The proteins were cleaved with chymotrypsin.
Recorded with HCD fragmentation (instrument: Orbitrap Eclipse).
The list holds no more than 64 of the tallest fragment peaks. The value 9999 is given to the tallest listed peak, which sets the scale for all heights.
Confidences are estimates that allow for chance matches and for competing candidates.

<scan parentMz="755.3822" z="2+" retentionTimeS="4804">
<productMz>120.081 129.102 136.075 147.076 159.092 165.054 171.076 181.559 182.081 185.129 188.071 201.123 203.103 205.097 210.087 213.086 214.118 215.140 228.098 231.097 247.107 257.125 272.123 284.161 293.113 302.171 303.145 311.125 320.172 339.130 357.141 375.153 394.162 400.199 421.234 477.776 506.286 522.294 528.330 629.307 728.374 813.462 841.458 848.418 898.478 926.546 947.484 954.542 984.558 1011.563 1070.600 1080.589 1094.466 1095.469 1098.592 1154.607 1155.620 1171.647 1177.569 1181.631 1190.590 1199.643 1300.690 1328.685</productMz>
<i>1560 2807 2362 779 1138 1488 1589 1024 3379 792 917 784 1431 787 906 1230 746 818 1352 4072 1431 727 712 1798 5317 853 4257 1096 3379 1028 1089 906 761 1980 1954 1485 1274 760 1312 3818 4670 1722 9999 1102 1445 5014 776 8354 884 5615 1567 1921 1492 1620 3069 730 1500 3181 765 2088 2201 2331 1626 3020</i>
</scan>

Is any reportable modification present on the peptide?
No, none to report.

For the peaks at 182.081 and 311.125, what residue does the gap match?
The observed gap, 129.044, agrees with the residue mass of glutamate (E), 129.043.

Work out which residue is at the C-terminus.
Tyrosine, i.e. Y.

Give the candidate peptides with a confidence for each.
YRPPDVLLGSTEY
Estimated probability: 99%
Other candidates: none close

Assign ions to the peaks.
136.075 [imm. Y], 182.081 [y1+], 203.103 [internal TE-CO], 213.086 [internal PD], 231.097 [internal TE], 293.113 [y2-H2O+], 303.145 [b2-NH3+], 311.125 [y2+], 320.172 [b2+], 375.153 [internal GSTE], 394.162 [y3-H2O+], 400.199 [b3-NH3+], 421.234 [b7++], 477.776 [b8++], 506.286 [b9++], 522.294 [internal PPDVL], 629.307 [b5+], 728.374 [b6+], 813.462 [a7+], 841.458 [b7+], 926.546 [a8+], 954.542 [b8+], 1011.563 [b9+], 1070.600 [a10+], 1080.589 [b10-H2O+], 1098.592 [b10+], 1171.647 [a11+], 1181.631 [b11-H2O+], 1190.590 [y11+], 1199.643 [b11+], 1300.690 [a12+], 1328.685 [b12+]

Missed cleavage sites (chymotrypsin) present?
Missed sites: 3, after Y1, L7 and L8.

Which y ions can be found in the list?
y1, y2 and y11.

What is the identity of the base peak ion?
m/z 841.458 is assigned as b7+, that is, the first 7 residues (YRPPDVL), charge 1+.

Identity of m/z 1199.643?
m/z 1199.643 is labelled b11+, which refers to the first 11 residues (YRPPDVLLGST), charge 1+.